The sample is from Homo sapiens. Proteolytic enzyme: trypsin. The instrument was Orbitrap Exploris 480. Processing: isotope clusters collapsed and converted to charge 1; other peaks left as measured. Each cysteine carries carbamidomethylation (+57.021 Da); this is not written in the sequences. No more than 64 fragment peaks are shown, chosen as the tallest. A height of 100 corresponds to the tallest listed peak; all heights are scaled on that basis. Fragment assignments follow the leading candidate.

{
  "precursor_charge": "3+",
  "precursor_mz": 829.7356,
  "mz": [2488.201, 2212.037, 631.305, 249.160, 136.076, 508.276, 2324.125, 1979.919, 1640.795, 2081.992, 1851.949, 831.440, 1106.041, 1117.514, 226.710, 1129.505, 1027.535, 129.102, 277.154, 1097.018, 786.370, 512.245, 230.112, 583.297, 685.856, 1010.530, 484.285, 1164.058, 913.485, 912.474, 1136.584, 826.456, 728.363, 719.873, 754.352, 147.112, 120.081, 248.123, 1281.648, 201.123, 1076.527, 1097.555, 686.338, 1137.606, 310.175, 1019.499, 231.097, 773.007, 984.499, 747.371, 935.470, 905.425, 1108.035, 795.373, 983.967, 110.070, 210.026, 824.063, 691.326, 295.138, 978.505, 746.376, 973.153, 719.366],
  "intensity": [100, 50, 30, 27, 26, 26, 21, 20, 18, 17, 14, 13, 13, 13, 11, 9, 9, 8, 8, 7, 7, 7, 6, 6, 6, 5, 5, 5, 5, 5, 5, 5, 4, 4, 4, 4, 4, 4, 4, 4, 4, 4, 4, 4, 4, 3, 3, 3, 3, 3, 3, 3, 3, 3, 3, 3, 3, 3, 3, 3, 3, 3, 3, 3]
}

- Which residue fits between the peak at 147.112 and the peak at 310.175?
  The distance between the peaks is 163.063, which fits the residue mass of tyrosine (Y), 163.063.

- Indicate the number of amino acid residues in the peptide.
  Residue count: 20.

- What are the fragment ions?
  m/z 147.112: y1 +K
m/z 310.175: y2 +Y
m/z 508.276: y4 +PT
m/z 786.370: y6 +YD
m/z 1129.505: y9 +DDI
m/z 1851.949: y15
m/z 2081.992: y17 +DD
m/z 2324.125: y19 +LE
m/z 277.154: b2 +YL
m/z 905.425: b7
m/z 1117.514: b9 +PD
m/z 1979.919: b16
m/z 129.102: y1-18
m/z 1097.018: y18-18(2+)
m/z 728.363: b12-18(2+)
m/z 249.160: a2
m/z 824.063: p-17(3+)
m/z 136.076: immonium Y

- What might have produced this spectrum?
  YLEDDIRPDIKDDIYDPTYK - near certain, 99%

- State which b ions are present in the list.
  b2, b7, b9 and b16.

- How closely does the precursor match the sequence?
  Using the theoretical m/z of 829.7357, one obtains an error of -0.1 ppm.